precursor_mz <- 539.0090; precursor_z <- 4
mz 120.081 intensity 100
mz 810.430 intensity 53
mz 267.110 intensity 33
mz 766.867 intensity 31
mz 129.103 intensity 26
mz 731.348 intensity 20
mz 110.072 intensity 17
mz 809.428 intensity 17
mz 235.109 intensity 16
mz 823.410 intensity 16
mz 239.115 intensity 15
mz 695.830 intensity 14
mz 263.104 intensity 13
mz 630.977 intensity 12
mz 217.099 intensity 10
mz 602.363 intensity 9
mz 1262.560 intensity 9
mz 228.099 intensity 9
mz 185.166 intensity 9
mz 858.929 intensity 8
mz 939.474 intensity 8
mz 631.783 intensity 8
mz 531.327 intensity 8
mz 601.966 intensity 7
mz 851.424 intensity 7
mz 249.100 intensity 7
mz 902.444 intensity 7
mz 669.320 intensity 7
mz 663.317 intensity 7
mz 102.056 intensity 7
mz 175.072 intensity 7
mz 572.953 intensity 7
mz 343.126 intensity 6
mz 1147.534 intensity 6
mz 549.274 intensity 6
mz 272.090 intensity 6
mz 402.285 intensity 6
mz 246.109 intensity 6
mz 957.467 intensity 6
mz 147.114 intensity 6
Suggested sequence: FDSSALAAKDGDDEEAEKVR
Confidence: 0.99
Not ruled out: n/a
Chemical formula: C89H141N25O37; Share of listed intensity explained: 60%; Bonds covered: 13 of 19; Protein: Chaperone protein HtpG (htpG, A0A4P6HHB8)
Fragment matches:
mz 120.081 intensity 100 = Imm-F
mz 810.430 intensity 53 = ?
mz 267.110 intensity 33 = ?
mz 766.867 intensity 31 = y14 2+
mz 129.103 intensity 26 = ?
mz 731.348 intensity 20 = y13 2+
mz 110.072 intensity 17 = ?
mz 809.428 intensity 17 = ?
mz 235.109 intensity 16 = a2
mz 823.410 intensity 16 = y15 2+
mz 239.115 intensity 15 = ?
mz 695.830 intensity 14 = y12 2+
mz 263.104 intensity 13 = b2
mz 630.977 intensity 12 = y18 3+
mz 217.099 intensity 10 = ?
mz 602.363 intensity 9 = y5
mz 1262.560 intensity 9 = y11
mz 228.099 intensity 9 = int(SSA-H2O)
mz 185.166 intensity 9 = ?
mz 858.929 intensity 8 = y16 2+
mz 939.474 intensity 8 = ?
mz 631.783 intensity 8 = y11 2+
mz 531.327 intensity 8 = y4
mz 601.966 intensity 7 = y17 3+
mz 851.424 intensity 7 = ?
mz 249.100 intensity 7 = ?
mz 902.444 intensity 7 = y17 2+
mz 669.320 intensity 7 = y19 3+
mz 663.317 intensity 7 = ?
mz 102.056 intensity 7 = Imm-E
mz 175.072 intensity 7 = int(SS)
mz 572.953 intensity 7 = y16 3+
mz 343.126 intensity 6 = ?
mz 1147.534 intensity 6 = y10
mz 549.274 intensity 6 = y15 3+
mz 272.090 intensity 6 = ?
mz 402.285 intensity 6 = y3
mz 246.109 intensity 6 = int(SSA)
mz 957.467 intensity 6 = y8-H2O
mz 147.114 intensity 6 = ?

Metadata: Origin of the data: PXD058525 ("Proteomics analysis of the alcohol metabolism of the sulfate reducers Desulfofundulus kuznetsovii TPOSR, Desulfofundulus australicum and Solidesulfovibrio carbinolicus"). Experimental condition: material: cells; genotype: wild type; treatment: electron donor: ethanol; dose: 20 mM; medium: sulfate basal medium with cobalt and vitamin B12; time: mid-exponential phase. The proteins underwent trypsin digestion. For these measurements the instrument was Orbitrap Exploris 480 and fragmentation was done by HCD.